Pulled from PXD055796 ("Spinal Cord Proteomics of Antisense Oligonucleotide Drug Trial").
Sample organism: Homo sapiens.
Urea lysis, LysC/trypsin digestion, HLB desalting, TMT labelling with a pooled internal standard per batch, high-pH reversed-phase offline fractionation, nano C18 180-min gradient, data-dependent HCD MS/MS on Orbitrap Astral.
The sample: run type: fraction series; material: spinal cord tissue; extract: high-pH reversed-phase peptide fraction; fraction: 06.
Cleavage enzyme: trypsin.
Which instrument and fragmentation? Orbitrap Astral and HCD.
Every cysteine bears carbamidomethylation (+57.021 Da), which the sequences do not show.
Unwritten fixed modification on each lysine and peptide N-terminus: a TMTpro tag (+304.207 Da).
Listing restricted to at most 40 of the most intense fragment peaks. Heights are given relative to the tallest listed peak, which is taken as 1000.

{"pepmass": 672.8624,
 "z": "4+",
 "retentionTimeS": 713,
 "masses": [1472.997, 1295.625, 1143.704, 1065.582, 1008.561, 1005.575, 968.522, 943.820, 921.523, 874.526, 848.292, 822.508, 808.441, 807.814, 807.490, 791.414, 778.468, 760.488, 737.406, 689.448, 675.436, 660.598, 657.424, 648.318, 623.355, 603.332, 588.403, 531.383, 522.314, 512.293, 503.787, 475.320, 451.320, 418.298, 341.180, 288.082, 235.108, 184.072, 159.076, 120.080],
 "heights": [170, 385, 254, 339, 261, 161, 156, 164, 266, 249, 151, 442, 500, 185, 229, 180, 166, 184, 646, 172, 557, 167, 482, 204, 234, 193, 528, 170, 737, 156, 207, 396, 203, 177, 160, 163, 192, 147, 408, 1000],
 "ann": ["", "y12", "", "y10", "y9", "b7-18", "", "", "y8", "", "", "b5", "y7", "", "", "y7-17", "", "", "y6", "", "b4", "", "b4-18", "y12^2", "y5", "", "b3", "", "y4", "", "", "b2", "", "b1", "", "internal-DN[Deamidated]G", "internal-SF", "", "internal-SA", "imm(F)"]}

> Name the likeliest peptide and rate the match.
LGLSFNSISAVDN[Deamidated]GSLANTPHLR
Confidence: 0.95

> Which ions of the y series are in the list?
y4, y5, y6, y7, y8, y9, y10 and y12.

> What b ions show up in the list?
b1, b2, b3, b4 and b5.

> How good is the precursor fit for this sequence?
A theoretical m/z of 672.8624 puts the error at +0.1 ppm.

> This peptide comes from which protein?
Decorin (DCN, P07585), residues 250 to 272.